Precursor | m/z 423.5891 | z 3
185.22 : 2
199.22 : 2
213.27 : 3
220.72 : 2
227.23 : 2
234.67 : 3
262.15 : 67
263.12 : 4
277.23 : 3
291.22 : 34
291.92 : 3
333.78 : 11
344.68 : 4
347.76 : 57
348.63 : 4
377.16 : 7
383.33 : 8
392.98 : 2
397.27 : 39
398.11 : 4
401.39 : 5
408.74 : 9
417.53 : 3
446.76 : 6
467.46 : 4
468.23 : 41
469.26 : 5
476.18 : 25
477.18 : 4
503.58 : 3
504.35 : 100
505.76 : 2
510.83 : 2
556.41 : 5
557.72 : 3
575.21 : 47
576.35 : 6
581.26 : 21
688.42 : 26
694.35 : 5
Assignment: (tmt)-THILVVDSR
How sure: 99%
Runners-up: none in contention
Mods: a TMT 6/10/11-plex tag on the N-terminus
Elemental formula: C53[13C]4H98N15[15N]O16
Theoretical neutral mass: 1267.7451 Da
Precursor error: +0.3 ppm
Share of listed intensity explained: 86%
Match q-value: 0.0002
From protein: Thioredoxin domain-containing protein (PAPYR_5642, A0ABQ8UJS3)
Protein's organism: Paratrimastix pyriformis
Stretches of unproven order: T1-H2, S8-R9
Marked peaks: 262.15 y2 +SR, 377.16 y3 +D, 476.18 y4 +V, 575.21 y5 +V, 688.42 y6 +L, 344.68 y6^2+, 401.39 y7^2+ +I, 468.23 b2 +(tmt)-TH, 581.26 b3 +I, 291.22 b3^2+, 694.35 b4 +L, 347.76 b4^2+, 397.27 b5^2+ +V, 446.76 b6^2+ +V, 504.35 b7^2+ +D, 469.26 b2 13C, 477.18 y4 13C, 576.35 y5 13C

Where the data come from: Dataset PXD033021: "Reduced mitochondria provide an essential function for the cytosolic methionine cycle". The sample was taken from Paratrimastix pyriformis. The sample: material: cells; tmt channels: differential centrifugation subcellular fractions (LOPIT). Digested with trypsin. For these measurements the instrument was Orbitrap Fusion and fragmentation was done by CID. Fragment m/z values are accurate only to about 0.5.